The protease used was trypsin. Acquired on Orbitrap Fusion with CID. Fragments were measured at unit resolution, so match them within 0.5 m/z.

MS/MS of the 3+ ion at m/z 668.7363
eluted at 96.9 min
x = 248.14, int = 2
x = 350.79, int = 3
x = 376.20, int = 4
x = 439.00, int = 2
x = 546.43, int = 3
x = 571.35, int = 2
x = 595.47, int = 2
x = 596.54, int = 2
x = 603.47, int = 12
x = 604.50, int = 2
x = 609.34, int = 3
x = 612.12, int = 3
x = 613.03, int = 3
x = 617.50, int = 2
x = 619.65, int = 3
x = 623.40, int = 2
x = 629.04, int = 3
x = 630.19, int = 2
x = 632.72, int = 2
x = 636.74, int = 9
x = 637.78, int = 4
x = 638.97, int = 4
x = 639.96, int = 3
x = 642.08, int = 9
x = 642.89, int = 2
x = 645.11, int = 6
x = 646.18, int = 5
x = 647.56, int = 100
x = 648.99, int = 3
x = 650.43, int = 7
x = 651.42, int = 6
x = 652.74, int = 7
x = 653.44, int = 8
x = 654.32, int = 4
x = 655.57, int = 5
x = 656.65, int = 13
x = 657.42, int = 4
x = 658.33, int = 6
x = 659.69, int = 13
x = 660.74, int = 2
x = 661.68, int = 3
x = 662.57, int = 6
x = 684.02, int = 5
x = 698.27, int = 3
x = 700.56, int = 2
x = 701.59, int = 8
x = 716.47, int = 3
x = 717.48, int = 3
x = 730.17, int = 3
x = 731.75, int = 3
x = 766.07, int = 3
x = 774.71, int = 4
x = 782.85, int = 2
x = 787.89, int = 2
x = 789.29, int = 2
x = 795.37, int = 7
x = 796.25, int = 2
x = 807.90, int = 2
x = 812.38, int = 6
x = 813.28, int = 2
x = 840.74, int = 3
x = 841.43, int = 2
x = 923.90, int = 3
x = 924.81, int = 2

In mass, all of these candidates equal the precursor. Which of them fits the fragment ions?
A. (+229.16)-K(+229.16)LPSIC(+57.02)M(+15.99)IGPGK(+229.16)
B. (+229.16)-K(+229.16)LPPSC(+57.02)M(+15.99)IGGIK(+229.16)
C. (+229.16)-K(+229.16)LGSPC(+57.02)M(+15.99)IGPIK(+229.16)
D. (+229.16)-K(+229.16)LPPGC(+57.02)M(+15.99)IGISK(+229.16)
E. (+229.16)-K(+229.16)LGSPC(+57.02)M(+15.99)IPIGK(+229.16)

B: (+229.16)-K(+229.16)LPPSC(+57.02)M(+15.99)IGGIK(+229.16).

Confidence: 99%
Peak annotations: 376.20: y1 | 546.43: y3 | 603.47: y4 | 636.74: b7-NH3++ | 700.56: b2 | 716.47: y5